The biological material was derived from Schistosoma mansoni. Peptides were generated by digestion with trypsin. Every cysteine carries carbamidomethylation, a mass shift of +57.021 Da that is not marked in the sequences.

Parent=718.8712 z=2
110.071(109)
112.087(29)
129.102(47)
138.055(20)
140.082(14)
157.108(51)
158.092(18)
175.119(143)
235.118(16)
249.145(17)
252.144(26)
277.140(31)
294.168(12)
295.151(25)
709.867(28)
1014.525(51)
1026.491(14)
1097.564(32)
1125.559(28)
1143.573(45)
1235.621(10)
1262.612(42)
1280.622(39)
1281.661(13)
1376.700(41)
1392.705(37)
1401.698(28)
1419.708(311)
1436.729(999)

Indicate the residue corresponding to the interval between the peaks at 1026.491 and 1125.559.
Delta = 99.068; match: valine (V) (residue mass 99.068).

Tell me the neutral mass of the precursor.
With 1.00728 as the proton mass, (m/z − 1.00728) × 2 = 1435.728 Da.

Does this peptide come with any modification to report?
None.

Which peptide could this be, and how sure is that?
RHESSTVTQVHR, probability 0.99

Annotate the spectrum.
imm(H) at 110.07, imm(R-NH3) at 112.09, y(1)-H2O at 157.11, y(1)-NH3 at 158.09, y(1) at 175.12, b(2)-NH3 at 277.14, b(2) at 294.17, y(2)-NH3 at 295.15, precursor-H2O^2 at 709.87, y(9) at 1014.53, b(9) at 1026.49, a(10) at 1097.56, b(10) at 1125.56, y(10) at 1143.57, b(11) at 1262.61, y(11) at 1280.62, precursor at 1436.73

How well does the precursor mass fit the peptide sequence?
The calculated m/z comes out at 718.8713, for an error of -0.1 ppm.

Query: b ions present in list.
b2, b9, b10 and b11.

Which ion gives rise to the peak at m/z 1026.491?
The peak at m/z 1026.491 comes from b(9), that is, the first 9 residues (RHESSTVTQ), charge 1+.